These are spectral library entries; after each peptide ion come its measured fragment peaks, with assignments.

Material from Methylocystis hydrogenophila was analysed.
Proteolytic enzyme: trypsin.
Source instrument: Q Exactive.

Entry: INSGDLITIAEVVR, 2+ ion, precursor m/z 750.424
(110.072, 8)
(120.081, 24)
(129.102, 6)
(130.065, 4)
(136.075, 6)
(141.102, 3)
(143.118, 5)
(147.113, 4)
(157.133, 5) [IA-28 internal]
(159.092, 6)
(169.133, 3)
(171.113, 3)
(175.119, 13) [y(1)]
(183.113, 10)
(183.149, 5)
(185.128, 5) [IA internal]
(187.144, 3) [IT-28 internal]
(197.128, 3) [IT-18 internal]
(199.180, 4) [LI-28 internal]
(200.139, 13) [a(2)]
(201.087, 3) [AE internal]
(201.123, 5) [DL-28 internal]
(202.082, 7) [NS internal]
(211.107, 9) [b(2)-17]
(211.144, 3)
(215.139, 5) [IT internal]
(227.175, 4) [LI internal]
(228.134, 35) [b(2)]
(229.118, 3) [DL internal]
(231.097, 10)
(234.124, 3)
(243.134, 3)
(257.161, 3) [y(2)-17]
(260.086, 6) [SGD internal]
(262.119, 3)
(273.134, 7)
(274.186, 5) [y(2)]
(301.128, 3)
(314.171, 3) [IAE internal]
(315.167, 8) [b(3)]
(328.190, 5)
(341.219, 3)
(355.161, 4) [b(4)-17]
(357.104, 5)
(372.167, 4)
(373.172, 8) [SGDL internal]
(373.254, 5) [y(3)]
(374.130, 11) [NSGD internal]
(385.208, 3)
(393.223, 3)
(424.184, 3)
(442.190, 5)
(446.755, 3)
(452.174, 5)
(459.220, 3) [a(5)]
(469.201, 7) [b(5)-18]
(470.189, 14) [b(5)-17]
(486.256, 3)
(487.215, 13) [b(5)]
(496.286, 3)
(502.299, 7) [y(4)]
(538.254, 5)
(555.278, 6)
(565.264, 3)
(572.305, 6) [a(6)]
(573.336, 27) [y(5)]
(582.288, 6) [b(6)-18]
(583.275, 9) [b(6)-17]
(600.298, 10) [b(6)]
(614.832, 10)
(659.293, 4)
(666.319, 6)
(685.373, 3) [y(13)-17(2+)]
(686.419, 19) [y(6)]
(779.397, 4)
(787.467, 100) [y(7)]
(828.391, 9)
(854.424, 3)
(870.942, 8)
(882.504, 3)
(884.930, 7)
(890.453, 3)
(900.551, 56) [y(8)]
(908.470, 3)
(941.479, 3)
(946.500, 7)
(947.487, 3)
(975.366, 5)
(1013.637, 25) [y(9)]
(1019.573, 5)
(1088.443, 3)
(1118.612, 5)
(1128.665, 11) [y(10)]
(1131.610, 5)
(1185.686, 19) [y(11)]
(1202.497, 3)
(1228.649, 4)
(1272.717, 49) [y(12)]
(1386.764, 9) [y(13)]
(1397.727, 4)
Assignment confidence: very strong, 99%

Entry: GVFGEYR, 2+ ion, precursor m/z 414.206
(60.045, 7)
(70.066, 11)
(72.082, 30) [V immonium]
(74.061, 2)
(84.045, 4) [E-18 immonium]
(84.081, 9)
(86.097, 25)
(101.071, 1)
(102.055, 3) [E immonium]
(110.072, 7)
(115.087, 1)
(120.081, 78) [F immonium]
(129.102, 100) [a(2)]
(130.086, 3)
(131.081, 3)
(136.076, 5) [Y immonium]
(143.118, 3)
(147.113, 4)
(157.097, 18) [b(2)]
(158.092, 2) [y(1)-17]
(159.077, 1) [GE-28 internal]
(159.092, 2)
(170.060, 2)
(171.113, 2)
(173.129, 1)
(175.119, 9) [y(1)]
(177.102, 3) [FG-28 internal]
(187.071, 1) [GE internal]
(199.181, 3)
(201.123, 3)
(205.097, 5) [FG internal]
(209.140, 1)
(223.108, 1)
(235.107, 2)
(237.134, 2)
(244.165, 2)
(304.165, 1) [b(3)]
(321.156, 5) [y(2)-17]
(334.139, 3) [FGE internal]
(336.161, 9) [y(5)(2+)]
(338.182, 21) [y(2)]
(372.224, 2)
(405.199, 2) [parent-18(2+)]
(458.307, 2)
(467.226, 6) [y(3)]
(507.218, 2) [y(4)-17]
(524.246, 37) [y(4)]
(557.375, 1)
(586.364, 2)
(600.318, 2)
(654.286, 2) [y(5)-17]
(658.419, 1)
(671.315, 40) [y(5)]
Assignment confidence: very strong, 99%

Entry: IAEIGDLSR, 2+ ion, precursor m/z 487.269
(69.071, 3)
(70.066, 4)
(72.081, 5)
(84.045, 1) [E-18 immonium]
(84.081, 2)
(86.097, 100) [L/I immonium]
(102.055, 4) [E immonium]
(110.072, 2)
(120.081, 3)
(129.102, 2)
(136.076, 3)
(147.113, 2)
(157.134, 30) [a(2)]
(173.092, 2) [AE-28 internal]
(175.119, 7) [y(1)]
(185.128, 43) [b(2)]
(187.144, 3)
(197.128, 7)
(201.087, 7) [AE internal]
(215.139, 13) [EI-28 internal]
(225.124, 2) [EI-18 internal]
(243.133, 7) [EI internal]
(262.150, 4) [y(2)]
(286.143, 1)
(286.176, 2) [a(3)]
(314.171, 20) [b(3)]
(330.688, 1) [y(6)(2+)]
(375.234, 13) [y(3)]
(397.171, 2)
(399.261, 1)
(402.244, 2)
(490.264, 3) [y(4)]
(530.269, 2)
(532.248, 2)
(547.283, 38) [y(5)]
(618.319, 5)
(627.328, 2)
(645.332, 2)
(660.367, 27) [y(6)]
(731.404, 9)
(758.421, 2)
(771.402, 5) [y(7)-18]
(774.402, 1)
(789.410, 36) [y(7)]
(860.446, 33) [y(8)]
Assignment confidence: very strong, 99%

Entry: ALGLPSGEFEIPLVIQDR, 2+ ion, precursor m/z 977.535
(143.118, 5)
(157.098, 2) [PS-28 internal]
(157.134, 10) [a(2)]
(175.119, 9) [y(1)]
(180.102, 3)
(185.092, 5) [PS internal]
(185.128, 19) [b(2)]
(217.134, 12)
(224.103, 2)
(227.066, 2)
(242.150, 67) [b(3)]
(244.093, 12) [QD internal]
(245.128, 16)
(253.192, 3)
(259.140, 2)
(261.126, 3)
(284.196, 2) [LGL internal]
(290.146, 2) [y(2)]
(310.212, 3) [PLV internal]
(319.172, 6)
(327.239, 26) [a(4)]
(330.217, 2)
(339.203, 3)
(341.146, 3)
(343.162, 3)
(353.146, 2)
(355.234, 8) [b(4)]
(358.212, 13)
(371.156, 16) [PSGE internal]
(418.205, 9) [y(3)]
(424.291, 2)
(432.256, 2)
(441.250, 4)
(460.218, 2)
(482.190, 2)
(488.214, 7)
(490.230, 2)
(500.215, 2)
(505.248, 22)
(518.224, 6) [PSGEF internal]
(519.293, 4)
(531.289, 16) [y(4)]
(574.276, 2)
(601.302, 5)
(602.285, 2)
(603.312, 3)
(619.272, 2)
(629.257, 4)
(630.355, 6) [y(5)]
(637.305, 2)
(647.267, 18) [PSGEFE internal]
(666.363, 4)
(676.828, 2)
(684.329, 2)
(697.388, 2)
(701.367, 2)
(732.354, 5)
(742.341, 3)
(743.446, 2) [y(6)]
(748.334, 4)
(760.352, 23)
(765.425, 6)
(791.415, 4) [y(14)-18(2+)]
(800.423, 44) [y(14)(2+)]
(823.439, 8)
(823.929, 5)
(840.493, 98) [y(7)]
(855.431, 22)
(856.965, 3) [y(15)(2+)]
(880.449, 5)
(930.453, 2)
(944.973, 4)
(953.578, 22) [y(8)]
(970.495, 2)
(983.023, 2)
(983.494, 2)
(1001.492, 6) [b(10)]
(1009.494, 6)
(1069.566, 3)
(1082.622, 18) [y(9)]
(1108.559, 3)
(1114.585, 3) [b(11)]
(1188.601, 2)
(1205.616, 83)
(1229.688, 27) [y(10)]
(1288.656, 10)
(1352.652, 15)
(1358.732, 6) [y(11)]
(1401.742, 6)
(1415.751, 14) [y(12)]
(1425.710, 2)
(1465.737, 6)
(1502.785, 12) [y(13)]
(1512.769, 2)
(1581.824, 3) [y(14)-18]
(1582.827, 3) [y(14)-18+i]
(1599.840, 100) [y(14)]
(1645.855, 2)
(1709.873, 3)
(1769.951, 2) [y(16)]
Assignment confidence: very strong, 99%

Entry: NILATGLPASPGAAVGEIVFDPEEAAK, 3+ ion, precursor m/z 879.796
(185.165, 6) [IV-28 internal]
(187.072, 3) [GE internal]
(197.128, 3)
(200.139, 33) [a(2)]
(211.144, 6) [LP internal]
(213.161, 3) [IV internal]
(215.139, 2)
(218.150, 3) [y(2)]
(226.119, 10) [PGA internal]
(227.103, 7) [PE internal]
(227.175, 8) [IL internal]
(228.134, 33) [b(2)]
(238.118, 3) [PAS-18 internal]
(256.129, 7) [PAS internal]
(261.127, 15)
(286.140, 5) [VGE internal]
(289.187, 8) [y(3)]
(296.196, 2)
(297.155, 11) [PGAA internal]
(299.172, 5) [GAAV internal]
(300.155, 6) [GEI internal]
(315.167, 3)
(341.219, 23) [b(3)]
(343.197, 3) [LATG internal]
(356.145, 9) [PEE internal]
(358.216, 13)
(384.186, 3)
(394.178, 3)
(396.225, 12) [PGAAV internal]
(398.240, 3)
(400.220, 3) [y(4)-18]
(412.258, 13) [b(4)]
(418.229, 9) [y(4)]
(424.188, 11)
(427.182, 9) [PEEA internal]
(429.290, 3)
(453.245, 5) [PGAAVG internal]
(457.288, 13)
(479.269, 2)
(481.241, 7) [PASPGA internal]
(483.257, 6)
(498.219, 3) [PEEAA internal]
(507.264, 8)
(513.301, 7) [b(5)]
(525.300, 3)
(535.286, 6)
(536.283, 3)
(542.211, 3)
(552.282, 20)
(570.325, 21) [b(6)]
(582.286, 12)
(592.354, 3)
(620.357, 2)
(638.389, 5)
(644.325, 100) [y(6)]
(648.374, 5)
(651.347, 20)
(655.414, 11) [a(7)]
(665.400, 16) [b(7)-18]
(666.391, 19)
(667.382, 9)
(683.410, 36) [b(7)]
(695.380, 6)
(708.370, 8)
(759.351, 40) [y(7)]
(794.439, 6)
(809.428, 6)
(823.428, 6)
(837.410, 23)
(850.433, 13) [y(17)(2+)]
(894.460, 8)
(906.420, 77) [y(8)]
(922.486, 2)
(932.484, 5)
(938.535, 11) [b(10)]
(939.525, 6)
(950.500, 15)
(951.489, 7)
(977.993, 8) [y(20)(2+)]
(978.493, 11) [y(20)(2+)+i]
(1005.488, 66) [y(9)]
(1049.566, 9)
(1050.533, 6)
(1056.531, 6)
(1118.575, 23) [y(10)]
(1120.576, 7)
(1156.565, 2)
(1163.625, 6)
(1234.672, 9) [b(14)]
(1247.620, 11) [y(11)]
(1255.651, 18)
(1257.639, 6)
(1304.635, 42) [y(12)]
(1312.676, 3)
(1334.696, 3)
(1335.677, 3)
(1403.706, 8) [y(13)]
(1519.812, 3) [b(17)]
(1520.811, 6)
(1699.842, 6) [y(17)]
Assignment confidence: very strong, 99%

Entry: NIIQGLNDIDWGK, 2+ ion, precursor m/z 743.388
(129.102, 3) [y(1)-18]
(130.086, 1) [y(1)-17]
(131.118, 4)
(141.102, 4)
(147.113, 3) [y(1)]
(155.118, 7)
(159.092, 2) [W immonium]
(169.097, 1)
(175.119, 2)
(183.113, 9)
(185.165, 2)
(186.124, 1) [y(2)-18]
(199.181, 4) [II-28 internal]
(200.139, 100) [a(2)]
(201.123, 8)
(204.134, 11) [y(2)]
(208.097, 1)
(213.160, 3)
(225.124, 2)
(227.176, 2) [II internal]
(228.134, 72) [b(2)]
(229.118, 19)
(242.150, 10) [IQ internal]
(282.182, 1)
(283.166, 1)
(285.157, 1) [GLN internal]
(296.197, 1)
(299.172, 5) [IQG internal]
(323.207, 3) [b(3)-18]
(324.191, 1) [b(3)-17]
(326.245, 1)
(328.187, 32)
(331.210, 1)
(341.218, 19) [b(3)]
(343.162, 1) [LND internal]
(356.193, 1)
(358.245, 1)
(365.219, 2)
(368.195, 1)
(390.213, 20) [y(3)]
(396.188, 2)
(400.181, 2) [GLND internal]
(413.214, 2) [QGLN internal]
(413.276, 2)
(441.271, 16)
(444.292, 3)
(458.190, 2) [NDID internal]
(469.276, 2) [b(4)]
(498.296, 2)
(505.240, 17) [y(4)]
(509.274, 2) [b(5)-17]
(511.215, 5)
(513.269, 1)
(526.297, 2) [b(5)]
(528.243, 2)
(554.356, 1)
(564.279, 6) [y(10)-18(2+)]
(573.284, 2) [y(10)(2+)]
(596.311, 1)
(612.306, 3)
(618.325, 9) [y(5)]
(624.295, 3)
(628.293, 2)
(629.826, 2) [y(11)(2+)]
(634.820, 1)
(641.328, 2)
(644.378, 1)
(691.359, 2)
(701.289, 1)
(701.394, 7)
(733.352, 6) [y(6)]
(738.345, 2)
(739.339, 1)
(756.349, 2)
(788.428, 4)
(814.376, 2)
(830.378, 2)
(847.394, 11) [y(7)]
(869.436, 2)
(875.458, 6)
(914.462, 2)
(932.479, 42)
(943.456, 1) [y(8)-17]
(960.472, 5) [y(8)]
(999.484, 1) [y(9)-18]
(1000.491, 2)
(1017.500, 45) [y(9)]
(1027.542, 2)
(1045.563, 18)
(1110.530, 2)
(1127.547, 7) [y(10)-18]
(1128.533, 25) [y(10)-17]
(1145.560, 14) [y(10)]
(1158.650, 7)
(1223.604, 2)
(1241.633, 1)
(1258.644, 22) [y(11)]
(1381.720, 1)
Assignment confidence: very strong, 99%